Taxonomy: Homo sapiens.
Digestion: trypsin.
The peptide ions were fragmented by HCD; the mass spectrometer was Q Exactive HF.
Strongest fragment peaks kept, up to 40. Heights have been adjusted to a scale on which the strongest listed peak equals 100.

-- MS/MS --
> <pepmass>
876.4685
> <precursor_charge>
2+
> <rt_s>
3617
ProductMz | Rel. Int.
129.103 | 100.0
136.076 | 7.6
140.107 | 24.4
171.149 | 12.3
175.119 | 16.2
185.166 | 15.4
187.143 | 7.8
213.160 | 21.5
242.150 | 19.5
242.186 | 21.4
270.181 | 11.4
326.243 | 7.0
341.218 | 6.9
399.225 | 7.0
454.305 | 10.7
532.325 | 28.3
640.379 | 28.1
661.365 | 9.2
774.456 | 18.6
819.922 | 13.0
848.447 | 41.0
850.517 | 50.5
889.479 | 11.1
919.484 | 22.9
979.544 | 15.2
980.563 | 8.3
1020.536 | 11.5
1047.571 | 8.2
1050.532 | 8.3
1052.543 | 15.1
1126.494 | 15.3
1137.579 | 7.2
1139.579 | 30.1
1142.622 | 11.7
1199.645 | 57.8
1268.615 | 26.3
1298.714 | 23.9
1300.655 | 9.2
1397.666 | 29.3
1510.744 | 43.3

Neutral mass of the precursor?
1750.922 Da [(m/z − 1.00728) × 2].

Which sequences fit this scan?
1) LKLEESYDLEPFLR | 99%

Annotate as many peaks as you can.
{"1510.744": "y12", "1139.579": "y9", "1397.666": "y11", "532.325": "y4", "1268.615": "y10", "242.186": "b2", "774.456": "y6", "175.119": "y1", "1052.543": "y8", "819.922": "y13(2+)", "889.479": "y7", "661.365": "y5", "136.076": "imm(Y)"}
Probably co-isolated: VLIQVGYEPLPPTIGR (2+), giving b2 213.160, b3 326.243, b4 454.305, y6 640.379, y8 850.517, y10 1142.622, y11 1199.645, y12 1298.714